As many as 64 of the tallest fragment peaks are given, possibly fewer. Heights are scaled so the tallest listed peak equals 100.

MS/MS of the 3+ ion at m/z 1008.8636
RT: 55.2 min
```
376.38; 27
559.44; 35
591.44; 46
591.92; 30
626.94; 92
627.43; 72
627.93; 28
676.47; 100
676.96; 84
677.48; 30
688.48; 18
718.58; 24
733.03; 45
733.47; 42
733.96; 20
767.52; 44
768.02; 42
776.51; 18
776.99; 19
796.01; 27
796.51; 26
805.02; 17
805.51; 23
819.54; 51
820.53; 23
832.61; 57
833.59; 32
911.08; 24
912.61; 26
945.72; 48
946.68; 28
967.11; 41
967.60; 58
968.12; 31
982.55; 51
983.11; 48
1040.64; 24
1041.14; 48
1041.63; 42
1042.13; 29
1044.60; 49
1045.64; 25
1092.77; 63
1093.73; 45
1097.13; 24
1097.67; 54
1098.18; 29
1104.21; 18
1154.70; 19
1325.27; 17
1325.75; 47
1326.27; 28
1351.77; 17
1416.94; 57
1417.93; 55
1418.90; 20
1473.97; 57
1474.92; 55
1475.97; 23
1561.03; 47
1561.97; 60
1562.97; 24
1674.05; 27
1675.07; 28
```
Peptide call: [+229.1629]-VDDEMPQHAVLSGPNLFINNLN[+0.9840]K[+229.1629]
P(correct): 50%
Other contenders: [+229.1629]-VDDEMPQHAVLSGPNLFINN[+0.9840]LNK[+229.1629] (prob. 35%); [+229.1629]-VDDEMPQHAVLSGPNLFIN[+0.9840]NLNK[+229.1629] (prob. 15%)
Localization is not certain.
Source protein: Cell adhesion molecule 1 (Cadm1, Q8R5M8) | Protein positions: 286-308 | Species: Mus musculus
Fragment matches (best match):
mz,ion
376.38,y1
718.58,y4
832.61,y5
945.72,y6
1092.77,y7
1416.94,y10
1473.97,y11
1561.03,y12
1674.05,y13
559.44,b3
688.48,b4
819.54,b5
1044.60,b7
591.44,b8²⁺
626.94,b9²⁺
1351.77,b10
676.47,b10²⁺
733.03,b11²⁺
776.51,b12²⁺
805.02,b13²⁺
967.11,b16²⁺
1040.64,b17²⁺
1097.13,b18²⁺
1325.27,b22²⁺
767.52,b12-H2O²⁺
796.01,b13-H2O²⁺
820.53,b5 13C
833.59,y5 13C
946.68,y6 13C
1045.64,b7 13C
1093.73,y7 13C
1417.93,y10 13C
1474.92,y11 13C
1675.07,y13 13C

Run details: Source species: Mus musculus. Recorded for this sample: material: cerebral cortex; time: adult; extract: N-glycopeptides (HILIC and multi-lectin enrichment, PNGase F deglycosylated); fraction: 9. enzyme=trypsin. MS2 spectra: CID, acquired on Orbitrap Fusion Lumos. The fragment scans are low resolution (about ±0.5 m/z).